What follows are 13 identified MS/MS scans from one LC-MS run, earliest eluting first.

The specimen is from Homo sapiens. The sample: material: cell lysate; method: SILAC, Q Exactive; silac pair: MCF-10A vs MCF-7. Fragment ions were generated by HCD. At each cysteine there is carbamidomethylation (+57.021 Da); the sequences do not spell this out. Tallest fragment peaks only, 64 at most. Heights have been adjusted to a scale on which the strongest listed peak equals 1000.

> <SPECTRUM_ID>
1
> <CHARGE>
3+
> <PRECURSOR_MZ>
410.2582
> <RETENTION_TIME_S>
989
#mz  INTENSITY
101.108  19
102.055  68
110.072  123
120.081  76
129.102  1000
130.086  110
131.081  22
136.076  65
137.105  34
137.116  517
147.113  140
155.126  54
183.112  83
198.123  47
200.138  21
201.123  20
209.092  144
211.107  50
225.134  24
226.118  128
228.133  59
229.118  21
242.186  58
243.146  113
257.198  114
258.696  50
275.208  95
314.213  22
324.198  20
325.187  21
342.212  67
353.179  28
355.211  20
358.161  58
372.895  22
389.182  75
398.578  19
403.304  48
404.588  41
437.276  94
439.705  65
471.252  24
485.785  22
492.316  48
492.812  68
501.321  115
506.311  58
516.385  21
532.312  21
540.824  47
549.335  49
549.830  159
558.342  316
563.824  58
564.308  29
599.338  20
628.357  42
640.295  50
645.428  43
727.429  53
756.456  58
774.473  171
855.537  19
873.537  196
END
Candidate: INKVEELKKK
Posterior probability: 0.99
Calculated mass: 1227.7551 Da
Fragment assignments: immonium K = 101.108, immonium E = 102.055, y(1)-H2O = 129.102, y(1)-NH3 = 130.086, y(1) = 147.113, a(2) = 200.138, b(2)-NH3 = 211.107, b(2) = 228.133, y(2)-H2O = 257.198, y(4) 2+ = 258.696, y(2) = 275.208, y(5)-H2O 2+ = 314.213, internal-NKV = 342.212, internal-VEE = 358.161, y(3) = 403.304, p-NH3 3+ = 404.588, y(7) 2+ = 437.276, internal-NKVE = 471.252, y(8)-H2O 2+ = 492.316, y(8)-NH3 2+ = 492.812, y(8) 2+ = 501.321, y(4) = 516.385, y(9)-H2O 2+ = 549.335, y(9)-NH3 2+ = 549.830, y(9) 2+ = 558.342, y(5) = 645.428, y(6)-H2O = 756.456, y(6) = 774.473, y(7)-H2O = 855.537, y(7) = 873.537

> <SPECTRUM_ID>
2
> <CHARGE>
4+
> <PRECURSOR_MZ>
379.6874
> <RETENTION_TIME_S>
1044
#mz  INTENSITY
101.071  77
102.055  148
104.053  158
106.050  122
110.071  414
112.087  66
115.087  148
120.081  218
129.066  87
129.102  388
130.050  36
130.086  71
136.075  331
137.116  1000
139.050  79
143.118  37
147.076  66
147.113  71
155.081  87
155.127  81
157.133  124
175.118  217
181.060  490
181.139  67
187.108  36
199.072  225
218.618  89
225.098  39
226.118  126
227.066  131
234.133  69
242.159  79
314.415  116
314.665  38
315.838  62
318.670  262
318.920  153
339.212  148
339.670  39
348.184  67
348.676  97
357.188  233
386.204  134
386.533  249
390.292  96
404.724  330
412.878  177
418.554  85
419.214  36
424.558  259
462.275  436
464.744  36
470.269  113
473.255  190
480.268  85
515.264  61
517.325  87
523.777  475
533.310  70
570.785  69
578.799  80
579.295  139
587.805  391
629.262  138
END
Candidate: EDPQTHSNRIYR
Posterior probability: 0.99
Calculated mass: 1514.7226 Da
Fragment assignments: immonium Q = 101.071, a(1) = 102.055, immonium H = 110.071, immonium R-NH3 = 112.087, immonium Y = 136.075, y(1) = 175.118, b(2)-H2O = 227.066, y(7) 3+ = 315.838, y(10) 4+ = 318.670, y(10) 4+ iso1 = 318.920, y(6) 2+ = 404.724, y(10) 3+ = 424.558, y(7)-NH3 2+ = 464.744, y(7) 2+ = 473.255, y(8)-NH3 2+ = 515.264, y(8) 2+ = 523.777, y(9)-H2O 2+ = 578.799, y(9)-NH3 2+ = 579.295, y(9) 2+ = 587.805

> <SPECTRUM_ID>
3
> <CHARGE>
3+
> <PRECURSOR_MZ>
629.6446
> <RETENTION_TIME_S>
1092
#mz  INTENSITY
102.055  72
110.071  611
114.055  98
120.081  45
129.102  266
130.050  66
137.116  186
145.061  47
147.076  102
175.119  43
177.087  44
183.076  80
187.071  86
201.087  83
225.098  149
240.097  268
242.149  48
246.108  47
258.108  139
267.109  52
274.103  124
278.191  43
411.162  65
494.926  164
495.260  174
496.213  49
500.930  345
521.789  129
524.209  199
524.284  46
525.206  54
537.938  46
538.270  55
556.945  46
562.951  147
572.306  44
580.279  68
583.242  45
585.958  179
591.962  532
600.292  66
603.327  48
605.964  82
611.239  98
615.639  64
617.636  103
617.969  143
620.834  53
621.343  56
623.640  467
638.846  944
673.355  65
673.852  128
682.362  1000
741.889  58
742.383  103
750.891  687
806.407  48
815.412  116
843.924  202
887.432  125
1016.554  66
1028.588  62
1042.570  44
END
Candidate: [Acetyl]-ASGEHSPGSGAARRPLHSA
Posterior probability: 0.90
Calculated mass: 1885.9143 Da
Fragment assignments: immonium E = 102.055, immonium H = 110.071, b(1) = 114.055, internal-SG = 145.061, y(2) = 177.087, b(2)-H2O = 183.076, internal-GE = 187.071, b(2) = 201.087, internal-HS = 225.098, b(3)-H2O = 240.097, b(3) = 258.108, internal-EH = 267.109, internal-SGE = 274.103, internal-SGEH = 411.162, a(5) = 496.213, b(5) = 524.209, y(5) = 524.284, y(17) 3+ = 562.951, a(6) = 583.242, y(18) 3+ = 591.962, b(6) = 611.239, p-H2O 3+ = 623.640, y(13) 2+ = 638.846, y(14)-H2O 2+ = 673.355, y(14)-NH3 2+ = 673.852, y(14) 2+ = 682.362, y(15)-H2O 2+ = 741.889, y(15)-NH3 2+ = 742.383, y(15) 2+ = 750.891, y(16)-H2O 2+ = 806.407, y(16) 2+ = 815.412, y(17) 2+ = 843.924, y(18) 2+ = 887.432

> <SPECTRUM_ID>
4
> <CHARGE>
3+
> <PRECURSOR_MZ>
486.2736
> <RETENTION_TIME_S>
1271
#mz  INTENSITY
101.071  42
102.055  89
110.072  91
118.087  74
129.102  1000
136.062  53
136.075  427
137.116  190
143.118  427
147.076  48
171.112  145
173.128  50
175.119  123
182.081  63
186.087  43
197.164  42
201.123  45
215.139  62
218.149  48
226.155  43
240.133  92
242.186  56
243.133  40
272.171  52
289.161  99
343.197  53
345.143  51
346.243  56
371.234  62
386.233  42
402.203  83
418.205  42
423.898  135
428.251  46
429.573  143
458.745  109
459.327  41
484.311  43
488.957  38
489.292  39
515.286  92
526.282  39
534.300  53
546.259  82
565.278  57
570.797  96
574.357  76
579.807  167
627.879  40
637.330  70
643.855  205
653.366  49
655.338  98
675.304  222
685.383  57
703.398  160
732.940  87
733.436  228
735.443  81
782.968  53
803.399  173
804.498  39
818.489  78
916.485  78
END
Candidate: AVKEILKEQENR
Posterior probability: 0.99
Calculated mass: 1455.8045 Da
Fragment assignments: immonium Q = 101.071, immonium E = 102.055, a(2) = 143.118, b(2) = 171.112, y(1) = 175.119, y(2) = 289.161, y(6) 2+ = 402.203, y(3) = 418.205, b(4) = 428.251, y(10) 3+ = 429.573, y(7) 2+ = 458.745, internal-KEIL = 484.311, y(8) 2+ = 515.286, y(4) = 546.259, y(9) 2+ = 579.807, y(10) 2+ = 643.855, y(5) = 675.304, y(6) = 803.399, y(7) = 916.485

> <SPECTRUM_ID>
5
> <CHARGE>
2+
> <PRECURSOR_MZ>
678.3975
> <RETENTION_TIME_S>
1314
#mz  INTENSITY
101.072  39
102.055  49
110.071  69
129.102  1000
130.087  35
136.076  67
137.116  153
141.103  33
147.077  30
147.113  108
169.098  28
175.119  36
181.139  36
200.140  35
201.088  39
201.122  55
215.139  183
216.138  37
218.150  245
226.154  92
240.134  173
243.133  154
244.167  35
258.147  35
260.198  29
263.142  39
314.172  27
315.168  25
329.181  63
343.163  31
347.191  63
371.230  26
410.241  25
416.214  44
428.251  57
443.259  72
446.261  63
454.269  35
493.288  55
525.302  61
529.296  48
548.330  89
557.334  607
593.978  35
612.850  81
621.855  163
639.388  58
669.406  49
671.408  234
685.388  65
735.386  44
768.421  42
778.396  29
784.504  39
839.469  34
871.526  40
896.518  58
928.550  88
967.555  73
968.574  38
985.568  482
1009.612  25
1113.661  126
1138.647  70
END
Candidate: IEKGGSLPKVEAK
Posterior probability: 0.99
Calculated mass: 1354.7820 Da
Fragment assignments: immonium E = 102.055, y(1)-H2O = 129.102, y(1)-NH3 = 130.087, y(1) = 147.113, y(2)-H2O = 200.140, internal-EA = 201.088, y(2)-NH3 = 201.122, a(2) = 215.139, y(2) = 218.150, internal-PK = 226.154, internal-EK-H2O = 240.134, b(2) = 243.133, internal-EK = 258.147, internal-EKG = 315.168, y(3)-H2O = 329.181, y(3) = 347.191, b(3) = 371.230, b(4)-H2O = 410.241, b(4) = 428.251, y(4) = 446.261, internal-PKVE = 454.269, y(10) 2+ = 493.288, internal-PKVEA = 525.302, y(11)-H2O 2+ = 548.330, y(11) 2+ = 557.334, y(12)-H2O 2+ = 612.850, y(12) 2+ = 621.855, y(6) = 671.408, b(7) = 685.388, y(8) = 871.526, y(9) = 928.550, y(10)-H2O = 967.555, y(10) = 985.568, b(10) = 1009.612, y(11) = 1113.661, b(11) = 1138.647

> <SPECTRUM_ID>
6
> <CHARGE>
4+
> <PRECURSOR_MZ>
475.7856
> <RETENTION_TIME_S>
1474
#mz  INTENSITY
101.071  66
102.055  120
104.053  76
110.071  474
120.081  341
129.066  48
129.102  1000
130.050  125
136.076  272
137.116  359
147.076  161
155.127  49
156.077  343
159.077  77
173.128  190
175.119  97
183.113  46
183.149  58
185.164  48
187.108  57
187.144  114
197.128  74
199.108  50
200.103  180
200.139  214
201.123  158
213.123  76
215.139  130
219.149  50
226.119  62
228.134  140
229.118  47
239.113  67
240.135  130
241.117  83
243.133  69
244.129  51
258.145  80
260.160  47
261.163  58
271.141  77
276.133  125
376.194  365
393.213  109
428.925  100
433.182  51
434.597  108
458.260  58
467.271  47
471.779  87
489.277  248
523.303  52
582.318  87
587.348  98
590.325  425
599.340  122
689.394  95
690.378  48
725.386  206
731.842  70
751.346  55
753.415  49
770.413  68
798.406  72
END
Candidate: KEILDKKVEKVTISNR
Posterior probability: 0.99
Calculated mass: 1899.1153 Da
Fragment assignments: immonium E = 102.055, y(1) = 175.119, b(2)-H2O = 240.135, b(2)-NH3 = 241.117, b(2) = 258.145, y(3) = 376.194, y(11) 3+ = 434.597, internal-EKVT = 458.260, y(4) = 489.277, y(9) 2+ = 523.303, b(5)-NH3 = 582.318, y(10) 2+ = 587.348, y(5) = 590.325, b(5) = 599.340, y(6) = 689.394

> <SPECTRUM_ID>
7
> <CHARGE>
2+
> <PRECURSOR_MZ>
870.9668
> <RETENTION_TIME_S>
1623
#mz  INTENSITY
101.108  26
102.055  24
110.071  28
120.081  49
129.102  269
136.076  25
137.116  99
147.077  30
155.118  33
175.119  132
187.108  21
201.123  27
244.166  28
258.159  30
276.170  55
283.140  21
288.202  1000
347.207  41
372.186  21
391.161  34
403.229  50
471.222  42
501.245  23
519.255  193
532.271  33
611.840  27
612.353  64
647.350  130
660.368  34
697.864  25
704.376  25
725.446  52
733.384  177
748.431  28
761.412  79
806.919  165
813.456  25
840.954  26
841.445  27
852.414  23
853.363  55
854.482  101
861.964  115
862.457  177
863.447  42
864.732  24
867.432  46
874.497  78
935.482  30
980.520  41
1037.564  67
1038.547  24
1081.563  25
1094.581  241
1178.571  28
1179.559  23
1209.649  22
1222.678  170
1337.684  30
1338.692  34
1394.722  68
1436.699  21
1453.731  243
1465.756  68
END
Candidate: KFAGDKGYLTKEDLR
Posterior probability: 0.99
Calculated mass: 1739.9206 Da
Fragment assignments: a(1) = 101.108, immonium E = 102.055, immonium F = 120.081, immonium Y = 136.076, y(1) = 175.119, b(2)-H2O = 258.159, b(2) = 276.170, y(2) = 288.202, b(3) = 347.207, internal-AGDK = 372.186, internal-FAGD = 391.161, y(3) = 403.229, b(5)-H2O = 501.245, b(5) = 519.255, y(4) = 532.271, y(10) 2+ = 611.840, b(6) = 647.350, y(5) = 660.368, y(12) 2+ = 697.864, b(7) = 704.376, y(13) 2+ = 733.384, y(6) = 761.412, y(14) 2+ = 806.919, p-H2O 2+ = 861.964, p-NH3 2+ = 862.457, b(8) = 867.432, y(7) = 874.497, b(9) = 980.520, y(8) = 1037.564, b(10) = 1081.563, y(9) = 1094.581, b(11) = 1209.649, y(10) = 1222.678, b(12) = 1338.692, y(12) = 1394.722, b(13)-NH3 = 1436.699, b(13) = 1453.731, y(13) = 1465.756

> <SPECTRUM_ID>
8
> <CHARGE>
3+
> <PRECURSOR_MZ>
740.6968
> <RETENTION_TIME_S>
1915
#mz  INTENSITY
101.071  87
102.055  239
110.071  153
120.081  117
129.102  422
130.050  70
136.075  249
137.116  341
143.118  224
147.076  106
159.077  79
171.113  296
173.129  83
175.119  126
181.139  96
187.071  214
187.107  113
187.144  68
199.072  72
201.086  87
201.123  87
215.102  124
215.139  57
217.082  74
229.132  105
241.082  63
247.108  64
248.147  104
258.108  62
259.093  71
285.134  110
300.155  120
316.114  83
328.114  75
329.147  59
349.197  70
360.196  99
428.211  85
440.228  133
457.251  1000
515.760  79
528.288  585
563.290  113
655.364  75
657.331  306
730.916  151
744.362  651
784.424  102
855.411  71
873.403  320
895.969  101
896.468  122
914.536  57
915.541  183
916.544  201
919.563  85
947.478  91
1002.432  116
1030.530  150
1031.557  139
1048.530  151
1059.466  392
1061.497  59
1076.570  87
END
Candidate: VAEQKVEYTLGEESEAPGQR
Posterior probability: 0.99
Calculated mass: 2219.0706 Da
Fragment assignments: immonium Q = 101.071, immonium E = 102.055, immonium Y = 136.075, a(2) = 143.118, internal-GE-CO = 159.077, b(2) = 171.113, y(1) = 175.119, internal-GE = 187.071, internal-TL-CO = 187.144, internal-ES-H2O = 199.072, internal-AE = 201.086, internal-TL = 215.139, internal-ES = 217.082, y(4) 2+ = 229.132, internal-EE-H2O = 241.082, internal-EQ = 258.108, internal-EE = 259.093, b(3) = 300.155, internal-GEE = 316.114, internal-AEQ = 329.147, y(3) = 360.196, b(4) = 428.211, y(4)-NH3 = 440.228, y(4) = 457.251, b(9)-H2O 2+ = 515.760, y(5) = 528.288, y(6) = 657.331, y(7) = 744.362, b(7) = 784.424, y(8) = 873.403, b(8) = 947.478, b(9) = 1048.530, y(10) = 1059.466

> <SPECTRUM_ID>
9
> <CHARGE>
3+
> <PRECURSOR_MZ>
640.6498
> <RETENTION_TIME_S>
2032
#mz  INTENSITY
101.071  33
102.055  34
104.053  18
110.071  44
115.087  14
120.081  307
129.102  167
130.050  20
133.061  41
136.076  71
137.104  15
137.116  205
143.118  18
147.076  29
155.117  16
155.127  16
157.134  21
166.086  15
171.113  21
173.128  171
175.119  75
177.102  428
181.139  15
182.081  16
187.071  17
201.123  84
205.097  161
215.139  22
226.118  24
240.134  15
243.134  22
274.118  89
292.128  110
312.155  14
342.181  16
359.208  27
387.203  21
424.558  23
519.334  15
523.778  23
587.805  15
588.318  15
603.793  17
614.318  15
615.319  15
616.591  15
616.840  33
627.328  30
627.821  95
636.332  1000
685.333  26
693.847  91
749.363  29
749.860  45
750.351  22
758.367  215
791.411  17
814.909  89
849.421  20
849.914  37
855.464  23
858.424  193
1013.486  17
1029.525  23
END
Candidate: GFSLEDPQTHSNRIYR
Posterior probability: 0.99
Calculated mass: 1918.9286 Da
Fragment assignments: immonium Q = 101.071, immonium E = 102.055, immonium H = 110.071, immonium F = 120.081, immonium Y = 136.076, internal-SL-CO = 173.128, y(1) = 175.119, a(2) = 177.102, internal-SL = 201.123, b(2) = 205.097, internal-LE-CO = 215.139, internal-PQ = 226.118, internal-LE = 243.134, b(3)-H2O = 274.118, b(3) = 292.128, b(4)-H2O = 387.203, y(8) 2+ = 523.778, y(9) 2+ = 587.805, y(10)-H2O 2+ = 627.328, y(10)-NH3 2+ = 627.821, y(10) 2+ = 636.332, y(11)-NH3 2+ = 685.333, y(11) 2+ = 693.847, y(12)-H2O 2+ = 749.363, y(12)-NH3 2+ = 749.860, y(12) 2+ = 758.367, y(6)-NH3 = 791.411, y(13) 2+ = 814.909, y(14)-H2O 2+ = 849.421, y(14)-NH3 2+ = 849.914, y(14) 2+ = 858.424, y(8)-NH3 = 1029.525

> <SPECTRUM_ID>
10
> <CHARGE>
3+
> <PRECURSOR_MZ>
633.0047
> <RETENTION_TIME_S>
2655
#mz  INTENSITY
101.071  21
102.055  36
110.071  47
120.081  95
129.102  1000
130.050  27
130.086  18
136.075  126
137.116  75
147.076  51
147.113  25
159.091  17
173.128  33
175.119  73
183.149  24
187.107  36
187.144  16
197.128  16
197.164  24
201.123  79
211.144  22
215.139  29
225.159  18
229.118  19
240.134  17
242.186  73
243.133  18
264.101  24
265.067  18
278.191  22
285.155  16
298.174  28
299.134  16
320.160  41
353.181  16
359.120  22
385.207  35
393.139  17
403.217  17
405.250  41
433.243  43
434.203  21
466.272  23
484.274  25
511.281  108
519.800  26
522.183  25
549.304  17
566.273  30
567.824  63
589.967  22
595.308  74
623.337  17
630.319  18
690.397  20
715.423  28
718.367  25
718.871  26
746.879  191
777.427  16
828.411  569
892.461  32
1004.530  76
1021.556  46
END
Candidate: IKYGGDEIPFSPYRVR
Posterior probability: 0.99
Calculated mass: 1895.9894 Da
Fragment assignments: immonium E = 102.055, immonium F = 120.081, immonium Y = 136.075, y(1) = 175.119, internal-IP-CO = 183.149, internal-IP = 211.144, internal-EI-CO = 215.139, b(2)-NH3 = 225.159, b(2) = 242.186, internal-EI = 243.133, internal-GGDE = 359.120, internal-YGGD = 393.139, b(3) = 405.250, y(8) 2+ = 511.281, y(9) 2+ = 567.824, y(15) 3+ = 595.308, y(10)-H2O 2+ = 623.337, y(5) = 690.397, y(12) 2+ = 718.367, y(12) 2+ iso1 = 718.871, y(13) 2+ = 746.879, y(6) = 777.427, y(14) 2+ = 828.411, y(15) 2+ = 892.461, y(8)-NH3 = 1004.530, y(8) = 1021.556

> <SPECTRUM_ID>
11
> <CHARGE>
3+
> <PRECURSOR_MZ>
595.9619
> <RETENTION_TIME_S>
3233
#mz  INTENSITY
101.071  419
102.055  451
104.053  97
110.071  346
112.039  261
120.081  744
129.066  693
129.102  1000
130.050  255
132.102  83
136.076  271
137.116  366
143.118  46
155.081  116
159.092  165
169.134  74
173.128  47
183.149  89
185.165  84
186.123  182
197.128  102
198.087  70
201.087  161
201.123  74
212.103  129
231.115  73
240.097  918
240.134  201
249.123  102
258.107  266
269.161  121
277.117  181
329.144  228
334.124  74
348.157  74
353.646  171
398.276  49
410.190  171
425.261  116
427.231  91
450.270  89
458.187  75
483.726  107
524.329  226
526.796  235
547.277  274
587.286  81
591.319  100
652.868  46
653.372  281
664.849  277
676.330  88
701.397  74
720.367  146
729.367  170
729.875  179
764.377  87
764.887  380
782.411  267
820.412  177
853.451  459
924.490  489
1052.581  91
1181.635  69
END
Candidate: [Acetyl]-SQAEFEKAAEEVRHL
Posterior probability: 0.99
Calculated mass: 1784.8693 Da
Fragment assignments: immonium Q = 101.071, a(1) = 102.055, immonium H = 110.071, immonium F = 120.081, b(1) = 130.050, y(1) = 132.102, internal-AE = 201.087, b(2)-H2O = 240.097, internal-EF-CO = 249.123, b(2) = 258.107, y(2) = 269.161, internal-EF = 277.117, b(3) = 329.144, internal-AEF = 348.157, y(3) = 425.261, y(7) 2+ = 427.231, b(4) = 458.187, y(4) = 524.329, y(9) 2+ = 526.796, y(10) 2+ = 591.319, y(5) = 653.372, y(11) 2+ = 664.849, y(12)-H2O 2+ = 720.367, y(12) 2+ = 729.367, y(12) 2+ iso1 = 729.875, y(13) 2+ = 764.887, y(6) = 782.411, y(14)-NH3 2+ = 820.412, y(7) = 853.451, y(8) = 924.490, y(9) = 1052.581, y(10) = 1181.635

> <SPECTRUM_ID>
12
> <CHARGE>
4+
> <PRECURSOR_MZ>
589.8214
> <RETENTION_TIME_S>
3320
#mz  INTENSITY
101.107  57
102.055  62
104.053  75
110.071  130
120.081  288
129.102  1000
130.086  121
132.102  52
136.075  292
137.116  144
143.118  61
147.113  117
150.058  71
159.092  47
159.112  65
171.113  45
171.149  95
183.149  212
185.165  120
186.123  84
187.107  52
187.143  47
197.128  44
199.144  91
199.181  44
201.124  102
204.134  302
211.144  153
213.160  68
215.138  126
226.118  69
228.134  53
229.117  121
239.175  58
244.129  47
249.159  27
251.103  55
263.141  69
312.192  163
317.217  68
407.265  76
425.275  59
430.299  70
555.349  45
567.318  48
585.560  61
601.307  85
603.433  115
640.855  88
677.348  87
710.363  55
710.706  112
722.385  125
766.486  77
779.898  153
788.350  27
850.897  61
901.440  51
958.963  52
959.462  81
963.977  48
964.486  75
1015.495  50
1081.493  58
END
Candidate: KVVLDDKDYFLFRDGDILGK
Posterior probability: 0.90
Calculated mass: 2355.2474 Da
Fragment assignments: a(1) = 101.107, immonium F = 120.081, y(1)-H2O = 129.102, y(1)-NH3 = 130.086, immonium Y = 136.075, y(1) = 147.113, y(3) 2+ = 159.112, y(2)-H2O = 186.123, y(2)-NH3 = 187.107, y(2) = 204.134, b(2)-NH3 = 211.144, y(3) = 317.217, y(4) = 430.299, b(5) = 555.349, y(10) 2+ = 567.318, p-NH3 4+ = 585.560, y(15) 3+ = 601.307, y(11) 2+ = 640.855, y(17) 3+ = 677.348, y(18) 3+ = 710.363, y(12) 2+ = 722.385, y(13) 2+ = 779.898, y(16) 2+ = 958.963, y(16) 2+ iso1 = 959.462, b(16) 2+ = 963.977, b(16) 2+ iso1 = 964.486

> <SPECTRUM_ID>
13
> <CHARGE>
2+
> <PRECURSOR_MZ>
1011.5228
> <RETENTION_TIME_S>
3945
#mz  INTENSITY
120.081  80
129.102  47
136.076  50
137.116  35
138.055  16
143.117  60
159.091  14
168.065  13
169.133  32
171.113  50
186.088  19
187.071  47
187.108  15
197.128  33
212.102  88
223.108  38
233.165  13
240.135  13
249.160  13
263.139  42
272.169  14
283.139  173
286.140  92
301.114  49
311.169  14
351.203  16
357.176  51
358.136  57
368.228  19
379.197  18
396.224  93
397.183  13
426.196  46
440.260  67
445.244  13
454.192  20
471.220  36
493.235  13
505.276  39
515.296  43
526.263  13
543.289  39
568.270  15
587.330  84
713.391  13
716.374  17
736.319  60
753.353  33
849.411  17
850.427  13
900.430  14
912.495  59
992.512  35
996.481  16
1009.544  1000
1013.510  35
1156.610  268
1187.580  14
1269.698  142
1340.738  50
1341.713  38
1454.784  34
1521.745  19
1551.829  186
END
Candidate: GIDANPNALFPPVEFPAPR
Posterior probability: 0.99
Calculated mass: 2021.0371 Da
Fragment assignments: immonium F = 120.081, a(2) = 143.117, internal-PV-CO = 169.133, b(2) = 171.113, internal-AN = 186.088, internal-DA = 187.071, internal-PV = 197.128, internal-NP = 212.102, y(2) = 272.169, internal-ANP = 283.139, b(3) = 286.140, internal-DAN = 301.114, b(4) = 357.176, internal-PNAL = 396.224, internal-ANPN = 397.183, y(4) = 440.260, b(5)-NH3 = 454.192, b(5) = 471.220, y(9) 2+ = 505.276, internal-PNALF = 543.289, b(6) = 568.270, y(5) = 587.330, y(6) = 716.374, b(8)-NH3 = 736.319, b(8) = 753.353, b(9)-NH3 = 849.411, y(8) = 912.495, y(9)-NH3 = 992.512, b(10)-NH3 = 996.481, y(9) = 1009.544, b(10) = 1013.510, y(10) = 1156.610, y(11) = 1269.698, y(12) = 1340.738, y(13) = 1454.784, y(14) = 1551.829